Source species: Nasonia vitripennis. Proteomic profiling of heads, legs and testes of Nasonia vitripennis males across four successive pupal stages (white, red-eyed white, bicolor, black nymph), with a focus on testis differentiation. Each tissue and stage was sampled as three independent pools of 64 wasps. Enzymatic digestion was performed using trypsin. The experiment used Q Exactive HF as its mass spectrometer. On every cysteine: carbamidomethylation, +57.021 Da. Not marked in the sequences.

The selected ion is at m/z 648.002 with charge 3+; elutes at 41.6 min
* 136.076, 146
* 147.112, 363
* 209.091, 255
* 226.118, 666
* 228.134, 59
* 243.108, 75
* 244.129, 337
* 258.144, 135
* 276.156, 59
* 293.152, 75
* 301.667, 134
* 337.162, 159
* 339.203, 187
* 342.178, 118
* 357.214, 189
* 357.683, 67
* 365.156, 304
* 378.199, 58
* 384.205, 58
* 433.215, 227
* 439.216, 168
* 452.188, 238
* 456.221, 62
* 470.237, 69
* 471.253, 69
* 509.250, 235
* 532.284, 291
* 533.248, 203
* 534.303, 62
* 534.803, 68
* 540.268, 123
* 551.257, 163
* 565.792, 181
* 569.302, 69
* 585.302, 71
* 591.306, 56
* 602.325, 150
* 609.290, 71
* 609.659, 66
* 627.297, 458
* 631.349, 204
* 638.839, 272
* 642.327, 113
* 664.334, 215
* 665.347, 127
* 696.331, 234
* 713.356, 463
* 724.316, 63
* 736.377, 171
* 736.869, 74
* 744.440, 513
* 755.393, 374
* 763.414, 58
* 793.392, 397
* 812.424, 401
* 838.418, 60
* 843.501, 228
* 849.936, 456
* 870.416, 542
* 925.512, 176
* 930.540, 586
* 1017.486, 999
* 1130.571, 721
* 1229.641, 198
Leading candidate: DKLNNQVLFDKSTYEK - high, 99%
Mods: none
Elemental formula: C86H136N22O29
Explained intensity: 65%
Protein: 40S ribosomal protein S25 (100116025, A0A7M7LIR7)
Residues: 41-56
Taxon: Nasonia vitripennis
Neutral mass: 1940.984 Da
Order taken from the database: none
Ion assignments:
136.076: Y immonium
147.112: y1
226.118: b2-H2O
228.134: int LN
243.108: int NQ
244.129: b2
258.144: y2-H2O
276.156: y2
293.152: b5²⁺
339.203: b3-H2O
342.178: int LNN
357.214: b3
378.199: y6²⁺
439.216: y3
456.221: int NNQV
470.237: int LNNQ
471.253: b4
509.250: y8²⁺
540.268: y4
565.792: y9²⁺
585.302: b5
609.290: y5-H2O
609.659: y15³⁺
627.297: y5
642.327: parent-NH3³⁺
696.331: b6-NH3
713.356: b6
736.377: y12²⁺
755.393: y6
793.392: y13²⁺
812.424: b7
849.936: y14²⁺
870.416: y7
925.512: b8
1017.486: y8
1130.571: y9
1229.641: y10